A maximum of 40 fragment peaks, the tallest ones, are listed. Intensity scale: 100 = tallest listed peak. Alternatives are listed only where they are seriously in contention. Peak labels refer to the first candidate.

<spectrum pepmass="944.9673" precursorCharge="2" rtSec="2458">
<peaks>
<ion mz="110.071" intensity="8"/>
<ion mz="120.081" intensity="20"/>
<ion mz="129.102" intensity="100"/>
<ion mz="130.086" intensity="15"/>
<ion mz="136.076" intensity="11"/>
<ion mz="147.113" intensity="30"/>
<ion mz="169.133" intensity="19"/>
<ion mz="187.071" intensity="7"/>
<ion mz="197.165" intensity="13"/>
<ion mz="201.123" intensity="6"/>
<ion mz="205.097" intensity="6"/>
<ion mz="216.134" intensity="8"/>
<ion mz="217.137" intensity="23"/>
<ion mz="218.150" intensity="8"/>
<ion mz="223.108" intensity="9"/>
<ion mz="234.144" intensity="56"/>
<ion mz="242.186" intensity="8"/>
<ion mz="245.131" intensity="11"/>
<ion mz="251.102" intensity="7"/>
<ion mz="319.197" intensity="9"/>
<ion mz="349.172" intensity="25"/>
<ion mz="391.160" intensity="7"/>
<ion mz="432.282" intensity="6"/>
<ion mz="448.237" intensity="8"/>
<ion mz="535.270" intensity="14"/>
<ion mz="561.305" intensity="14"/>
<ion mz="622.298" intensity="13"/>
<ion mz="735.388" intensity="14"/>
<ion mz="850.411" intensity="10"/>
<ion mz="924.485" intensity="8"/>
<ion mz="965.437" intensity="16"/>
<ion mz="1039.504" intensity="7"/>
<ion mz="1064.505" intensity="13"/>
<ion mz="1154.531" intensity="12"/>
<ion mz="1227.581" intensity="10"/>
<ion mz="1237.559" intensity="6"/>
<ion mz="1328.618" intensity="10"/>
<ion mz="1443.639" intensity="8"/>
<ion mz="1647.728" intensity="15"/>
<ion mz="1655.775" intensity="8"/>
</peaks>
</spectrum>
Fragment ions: 147.113 (y1+) | 234.144 (y2+) | 349.172 (y3+) | 448.237 (y4+) | 535.270 (y5+) | 622.298 (y6+) | 735.388 (y7+) | 850.411 (y8+) | 965.437 (y9+) | 1064.505 (y10+) | 1227.581 (y11+) | 1328.618 (y12+) | 1443.639 (y13+) | 1647.728 (y15+) | 242.186 (b2+) | 561.305 (b5+) | 924.485 (b8+) | 1039.504 (b9+) | 1154.531 (b10+) | 1655.775 (b15+) | 129.102 (y1-H2O+) | 130.086 (y1-NH3+) | 216.134 (y2-H2O+) | 201.123 (int. LS) | 205.097 (int. GF) | 120.081 (imm F) | 136.076 (imm Y)
Sequence: KIGFDTYVDDLSSVDSK
Reliability: strong
Chemical formula: C83H129N19O31 | Order taken from the database: K1-I2, G3-F4

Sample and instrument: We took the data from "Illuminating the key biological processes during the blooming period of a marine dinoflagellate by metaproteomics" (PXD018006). In terms of species, the sample is from Prorocentrum donghaiense. Metaproteomic comparison of field-collected cells of the bloom-forming marine dinoflagellate Prorocentrum donghaiense at non-bloom, mid-bloom and late-bloom stages, asking how high biomass growth is sustained under low CO2 and inorganic nutrients. The deposited runs appear to be high-pH fractions of peptide samples. Sample conditions: material: cells (field phytoplankton); setting: coastal sea, dinoflagellate bloom area; extract: tryptic peptides, high-pH reversed-phase fraction. The protease used was trypsin. The mass spectrometer used was Q Exactive HF, with HCD as the fragmentation method.